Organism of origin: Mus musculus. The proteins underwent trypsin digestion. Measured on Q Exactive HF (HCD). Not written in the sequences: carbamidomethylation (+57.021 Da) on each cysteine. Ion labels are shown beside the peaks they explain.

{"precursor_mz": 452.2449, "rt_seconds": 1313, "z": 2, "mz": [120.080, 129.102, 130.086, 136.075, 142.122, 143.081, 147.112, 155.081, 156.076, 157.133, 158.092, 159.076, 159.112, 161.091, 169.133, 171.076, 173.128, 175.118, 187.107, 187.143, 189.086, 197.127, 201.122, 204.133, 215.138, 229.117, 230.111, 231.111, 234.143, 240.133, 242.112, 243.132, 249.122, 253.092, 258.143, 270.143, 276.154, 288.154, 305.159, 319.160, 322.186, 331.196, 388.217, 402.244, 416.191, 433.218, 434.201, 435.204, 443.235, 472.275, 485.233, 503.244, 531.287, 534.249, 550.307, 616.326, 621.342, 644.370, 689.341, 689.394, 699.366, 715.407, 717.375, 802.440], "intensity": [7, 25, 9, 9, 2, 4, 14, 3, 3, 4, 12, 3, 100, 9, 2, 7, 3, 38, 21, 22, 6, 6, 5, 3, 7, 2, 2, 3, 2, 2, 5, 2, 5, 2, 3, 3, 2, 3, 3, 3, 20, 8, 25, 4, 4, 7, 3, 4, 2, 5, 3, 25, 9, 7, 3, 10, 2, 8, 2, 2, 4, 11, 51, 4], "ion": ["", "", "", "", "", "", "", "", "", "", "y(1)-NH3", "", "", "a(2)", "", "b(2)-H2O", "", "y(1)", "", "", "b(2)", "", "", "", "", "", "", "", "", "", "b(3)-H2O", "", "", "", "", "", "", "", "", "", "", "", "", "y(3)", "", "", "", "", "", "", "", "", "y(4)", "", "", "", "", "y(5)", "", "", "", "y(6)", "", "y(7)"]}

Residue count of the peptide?
8 residues long.

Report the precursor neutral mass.
In daltons, 902.475, from (m/z − 1.00728) × 2.

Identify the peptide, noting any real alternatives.
TSALEVQR
Posterior probability: 99%